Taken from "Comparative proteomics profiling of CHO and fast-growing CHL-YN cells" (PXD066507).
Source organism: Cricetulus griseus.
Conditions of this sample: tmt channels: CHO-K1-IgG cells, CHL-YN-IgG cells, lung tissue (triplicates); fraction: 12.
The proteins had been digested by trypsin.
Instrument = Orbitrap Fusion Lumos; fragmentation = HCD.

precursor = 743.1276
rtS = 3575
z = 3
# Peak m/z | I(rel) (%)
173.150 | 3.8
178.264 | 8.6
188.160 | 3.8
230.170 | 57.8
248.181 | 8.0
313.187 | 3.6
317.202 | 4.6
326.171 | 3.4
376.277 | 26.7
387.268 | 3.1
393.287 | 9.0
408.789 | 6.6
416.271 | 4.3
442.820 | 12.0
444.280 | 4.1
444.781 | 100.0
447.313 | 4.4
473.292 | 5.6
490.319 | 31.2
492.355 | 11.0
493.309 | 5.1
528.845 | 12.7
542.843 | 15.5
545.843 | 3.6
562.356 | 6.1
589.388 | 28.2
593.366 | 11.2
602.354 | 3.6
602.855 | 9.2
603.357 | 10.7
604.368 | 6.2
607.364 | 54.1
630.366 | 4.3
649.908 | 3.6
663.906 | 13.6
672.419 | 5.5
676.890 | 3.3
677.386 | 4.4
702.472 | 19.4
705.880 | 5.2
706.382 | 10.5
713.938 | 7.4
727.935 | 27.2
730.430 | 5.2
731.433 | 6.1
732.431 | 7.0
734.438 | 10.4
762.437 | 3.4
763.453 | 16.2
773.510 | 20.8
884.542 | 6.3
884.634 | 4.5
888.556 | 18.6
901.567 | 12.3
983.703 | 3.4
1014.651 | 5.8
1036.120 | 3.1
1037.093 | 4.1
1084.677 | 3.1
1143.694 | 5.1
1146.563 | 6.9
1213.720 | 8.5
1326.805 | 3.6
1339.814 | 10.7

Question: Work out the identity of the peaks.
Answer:
  230.170 tag ion
  313.187 internal-IQA
  317.202 b1
  326.171 internal-PVE
  376.277 y1
  387.268 b3²⁺
  416.271 b2
  444.781 b4²⁺
  473.292 y2-NH3
  490.319 y2
  493.309 b5²⁺
  542.843 b6²⁺
  589.388 y3
  607.364 b7²⁺
  663.906 b8²⁺
  702.472 y4
  727.935 b9²⁺
  763.453 b10²⁺
  773.510 y5
  884.542 y6-NH3
  888.556 b4
  901.567 y6
  1014.651 y7
  1084.677 b6
  1143.694 y8
  1213.720 b7
  1326.805 b8
  1339.814 y10

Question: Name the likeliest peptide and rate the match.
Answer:
  (tmt)-SVK(tmt)DPVEIQALVNK(tmt), almost certain, 99%

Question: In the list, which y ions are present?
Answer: y1, y2, y3, y4, y5, y6, y7, y8 and y10.

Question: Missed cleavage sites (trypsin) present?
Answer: Number missed: 1, directly after K3.

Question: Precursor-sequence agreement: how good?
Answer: The m/z calculates to 743.1258, so the error is +2.4 ppm.

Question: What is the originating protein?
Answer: Complex 1 LYR protein containing protein (Lyrm4, A0A061I9L9), residues 45 to 58 (not unique: other genes encoding it, 1).